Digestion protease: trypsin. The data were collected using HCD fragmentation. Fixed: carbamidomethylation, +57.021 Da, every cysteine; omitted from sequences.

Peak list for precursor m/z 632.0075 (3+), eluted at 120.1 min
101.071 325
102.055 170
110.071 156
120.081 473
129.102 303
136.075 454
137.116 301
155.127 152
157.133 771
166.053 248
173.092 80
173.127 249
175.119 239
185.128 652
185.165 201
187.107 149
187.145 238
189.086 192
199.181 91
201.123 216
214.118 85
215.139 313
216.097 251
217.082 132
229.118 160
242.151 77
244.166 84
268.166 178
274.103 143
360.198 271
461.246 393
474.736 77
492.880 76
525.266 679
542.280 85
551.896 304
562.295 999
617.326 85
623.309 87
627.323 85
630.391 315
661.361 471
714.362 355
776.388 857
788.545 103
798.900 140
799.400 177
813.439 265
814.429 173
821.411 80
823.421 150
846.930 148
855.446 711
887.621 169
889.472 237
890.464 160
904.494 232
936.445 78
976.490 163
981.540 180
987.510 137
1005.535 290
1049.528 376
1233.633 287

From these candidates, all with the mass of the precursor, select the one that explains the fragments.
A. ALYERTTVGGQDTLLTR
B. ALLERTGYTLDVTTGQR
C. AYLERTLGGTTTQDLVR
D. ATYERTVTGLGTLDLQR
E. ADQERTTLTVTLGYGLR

Result: B, ALLERTGYTLDVTTGQR. Count the b and y ions that match: 3 for A, 13 for B, 2 for C, 3 for D and 1 for E.

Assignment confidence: secure
Marked peaks:
- 101.07: immonium Q
- 102.06: immonium E
- 136.08: immonium Y
- 157.13: a2
- 173.13: internal-VT-CO
- 175.12: y1
- 185.13: b2
- 187.15: internal-TL-CO
- 201.12: internal-VT
- 215.14: internal-TL
- 229.12: internal-LD
- 360.20: y3
- 461.25: y4
- 562.30: y5
- 617.33: b11²⁺
- 661.36: y6
- 776.39: y7
- 798.90: y14²⁺
- 799.40: y14²⁺ M+1
- 846.93: y15-NH3²⁺
- 855.45: y15²⁺
- 889.47: y8
- 904.49: b8
- 1005.54: b9